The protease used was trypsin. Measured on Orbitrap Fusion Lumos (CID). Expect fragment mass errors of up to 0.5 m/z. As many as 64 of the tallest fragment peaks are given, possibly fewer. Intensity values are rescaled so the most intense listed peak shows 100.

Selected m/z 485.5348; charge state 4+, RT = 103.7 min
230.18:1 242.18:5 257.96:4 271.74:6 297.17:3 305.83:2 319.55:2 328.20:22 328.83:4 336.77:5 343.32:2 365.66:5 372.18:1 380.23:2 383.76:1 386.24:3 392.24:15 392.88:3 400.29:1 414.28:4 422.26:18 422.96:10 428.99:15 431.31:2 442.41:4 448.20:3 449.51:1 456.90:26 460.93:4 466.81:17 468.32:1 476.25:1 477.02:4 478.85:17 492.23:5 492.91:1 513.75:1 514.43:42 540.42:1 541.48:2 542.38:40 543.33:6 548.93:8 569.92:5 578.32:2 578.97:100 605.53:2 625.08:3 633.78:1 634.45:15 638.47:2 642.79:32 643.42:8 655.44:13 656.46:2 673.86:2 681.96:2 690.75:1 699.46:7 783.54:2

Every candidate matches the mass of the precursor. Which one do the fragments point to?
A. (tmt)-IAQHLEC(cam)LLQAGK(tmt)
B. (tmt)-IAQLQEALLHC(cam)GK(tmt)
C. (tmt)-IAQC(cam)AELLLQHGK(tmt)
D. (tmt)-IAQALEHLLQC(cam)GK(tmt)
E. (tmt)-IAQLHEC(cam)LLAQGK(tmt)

B ((tmt)-IAQLQEALLHC(cam)GK(tmt)).

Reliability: 0.99
What each peak is:
422.26	y5^2+
478.85	y6^2+ +L
578.97	y8^2+ +EA
642.79	y9^2+ +Q
428.99	y9^3+
699.46	y10^2+ +L
466.81	y10^3+
414.28	b2 +(tmt)-IA
542.38	b3 +Q
655.44	b4 +L
328.20	b4^2+
783.54	b5 +Q
392.24	b5^2+
456.90	b6^2+ +E
548.93	b8^2+ +AL
673.86	b10^2+ +LH
514.43	y7^2+ or a3
543.33	b3 13C
656.46	b4 13C